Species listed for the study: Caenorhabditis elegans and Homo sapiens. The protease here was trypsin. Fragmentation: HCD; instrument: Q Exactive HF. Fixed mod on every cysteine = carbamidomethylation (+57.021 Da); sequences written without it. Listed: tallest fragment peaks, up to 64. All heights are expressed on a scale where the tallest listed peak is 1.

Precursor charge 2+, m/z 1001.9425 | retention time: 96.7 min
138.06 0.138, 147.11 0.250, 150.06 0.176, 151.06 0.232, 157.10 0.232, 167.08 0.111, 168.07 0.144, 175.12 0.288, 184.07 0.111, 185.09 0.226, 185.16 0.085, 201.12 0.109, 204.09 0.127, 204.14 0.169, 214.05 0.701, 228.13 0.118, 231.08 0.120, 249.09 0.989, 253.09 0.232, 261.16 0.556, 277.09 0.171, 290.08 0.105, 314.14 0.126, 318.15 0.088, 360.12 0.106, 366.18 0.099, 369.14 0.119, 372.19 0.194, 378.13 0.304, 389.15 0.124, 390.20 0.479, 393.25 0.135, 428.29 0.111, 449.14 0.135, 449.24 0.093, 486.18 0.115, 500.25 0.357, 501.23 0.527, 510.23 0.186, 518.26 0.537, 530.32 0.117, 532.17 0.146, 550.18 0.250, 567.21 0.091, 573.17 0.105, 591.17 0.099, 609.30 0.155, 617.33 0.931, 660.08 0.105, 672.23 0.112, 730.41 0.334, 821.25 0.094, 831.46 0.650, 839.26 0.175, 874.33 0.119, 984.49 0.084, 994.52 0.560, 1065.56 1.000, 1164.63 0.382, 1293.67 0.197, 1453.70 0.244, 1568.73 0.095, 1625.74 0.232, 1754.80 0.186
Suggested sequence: TM[Oxidation]EGDCEVAYTIVQEGGK
Confidence in the match: 99%
Molecular formula: C82H131N21O33S2
Precursor error: +2.2 ppm
Bond coverage: 16 of 17
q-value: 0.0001
Source protein: Vitellogenin-4 (vit-4, P18947)
Protein positions: 177-194
Protein's organism: Caenorhabditis elegans
Neutral mass: 2001.870 Da
Explained peaks:
- y1, 147.11
- y2, 204.14
- y3, 261.16
- y4, 390.20
- y5, 518.26
- y6, 617.33
- y7, 730.41
- y8, 831.46
- y9, 994.52
- y10, 1065.56
- y11, 1164.63
- y12, 1293.67
- y13, 1453.70
- y14, 1568.73
- y15, 1625.74
- y16, 1754.80
- b2, 249.09
- b3, 378.13
- b5, 550.18
- b7, 839.26
- y4-H2O, 372.19
- y5-H2O, 500.25
- y5-NH3, 501.23
- b2-CH4SO, 185.09
- b2-H2O, 231.08
- b3-CH4SO, 314.14
- b3-H2O, 360.12
- b5-CH4SO, 486.18
- b5-H2O, 532.17
- b7-H2O, 821.25
- int. VQ, 228.13
- int. M[Oxidation]E, 277.09
- int. CE, 290.08
- int. CEV, 389.15
- int. M[Oxidation]EGD, 449.14
- int. AYTI, 449.24